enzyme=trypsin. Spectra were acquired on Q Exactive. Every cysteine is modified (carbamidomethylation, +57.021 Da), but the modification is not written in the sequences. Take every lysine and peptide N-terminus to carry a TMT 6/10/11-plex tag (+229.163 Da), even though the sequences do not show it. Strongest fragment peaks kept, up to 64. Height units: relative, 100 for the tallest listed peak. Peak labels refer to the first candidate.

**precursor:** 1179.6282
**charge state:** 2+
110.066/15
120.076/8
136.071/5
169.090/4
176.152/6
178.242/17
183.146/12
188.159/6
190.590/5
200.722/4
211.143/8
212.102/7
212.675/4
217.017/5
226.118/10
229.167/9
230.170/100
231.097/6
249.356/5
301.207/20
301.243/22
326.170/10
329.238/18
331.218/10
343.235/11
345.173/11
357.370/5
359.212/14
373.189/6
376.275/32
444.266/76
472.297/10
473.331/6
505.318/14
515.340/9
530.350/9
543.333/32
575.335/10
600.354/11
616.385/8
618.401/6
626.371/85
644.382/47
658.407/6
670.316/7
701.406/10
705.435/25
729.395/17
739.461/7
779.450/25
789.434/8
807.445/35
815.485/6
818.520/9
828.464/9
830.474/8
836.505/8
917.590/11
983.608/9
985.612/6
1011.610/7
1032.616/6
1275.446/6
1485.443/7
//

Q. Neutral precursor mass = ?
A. 2357.242 Da, found by subtracting 1.00728 from the m/z and multiplying the difference by 2.

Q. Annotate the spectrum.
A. 376.275 -> y(1) +K, 505.318 -> y(2) +E, 618.401 -> y(3) +I, 705.435 -> y(4) +S, 818.520 -> y(5) +I, 917.590 -> y(6) +V, 1032.616 -> y(7) +D, 329.238 -> b(1) +V, 444.266 -> b(2) +D, 543.333 -> b(3) +V, 644.382 -> b(4) +T, 807.445 -> b(5) +Y, 626.371 -> b(4)-H2O, 789.434 -> b(5)-H2O, 301.243 -> a(1), 515.340 -> a(3), 616.385 -> a(4), 779.450 -> a(5), 226.118 -> internal PAG, 373.189 -> internal PAGF, 230.170 -> intact tag

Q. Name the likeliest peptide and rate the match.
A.
#1 VDVTYPAGFM(+15.99)DVISIEK (fairly high)

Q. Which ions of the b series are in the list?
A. b1, b2, b3, b4 and b5.

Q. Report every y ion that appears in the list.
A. y1, y2, y3, y4, y5, y6 and y7.

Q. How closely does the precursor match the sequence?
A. Theoretical m/z 1179.6370; mass error -7.5 ppm.